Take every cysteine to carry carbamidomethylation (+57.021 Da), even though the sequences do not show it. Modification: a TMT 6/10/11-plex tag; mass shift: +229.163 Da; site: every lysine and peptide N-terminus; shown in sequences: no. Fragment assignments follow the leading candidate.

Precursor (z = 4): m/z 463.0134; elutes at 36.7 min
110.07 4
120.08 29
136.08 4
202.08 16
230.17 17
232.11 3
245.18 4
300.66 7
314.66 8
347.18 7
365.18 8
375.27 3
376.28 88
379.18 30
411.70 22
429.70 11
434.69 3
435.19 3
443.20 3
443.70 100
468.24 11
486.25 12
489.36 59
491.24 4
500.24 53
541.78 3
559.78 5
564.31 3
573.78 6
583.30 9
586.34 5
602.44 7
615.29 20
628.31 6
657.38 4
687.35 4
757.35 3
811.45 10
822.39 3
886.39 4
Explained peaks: {"443.70": "b5^2", "376.28": "y1", "489.36": "y2", "500.24": "b6^2", "379.18": "b4^2", "120.08": "imm F", "615.29": "b8-18^2", "230.17": "whole tag", "314.66": "b3^2", "602.44": "y3", "573.78": "b7^2", "628.31": "b3", "886.39": "b5", "245.18": "y2^2", "110.07": "imm H", "757.35": "b4", "435.19": "b5-17^2", "564.31": "b3-64", "822.39": "b5-64", "434.69": "b5-18^2"}
Likeliest peptide: M[+15.9949]NHEELFTLLK, probability 99%
Elemental formula: C78[13C]8H139N17[15N]2O23S | Monoisotopic mass: 1848.0221 Da | Mass error: +1.3 ppm | Explained intensity: 75% | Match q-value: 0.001 | Observed mass: 1848.024 Da | Order not fixed by the main ion series: M1-H3

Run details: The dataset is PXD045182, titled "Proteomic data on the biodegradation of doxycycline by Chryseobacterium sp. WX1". In terms of species, the sample is from Chryseobacterium sp. P567. The protease used was trypsin. Which instrument and fragmentation? Orbitrap Exploris 480 and HCD.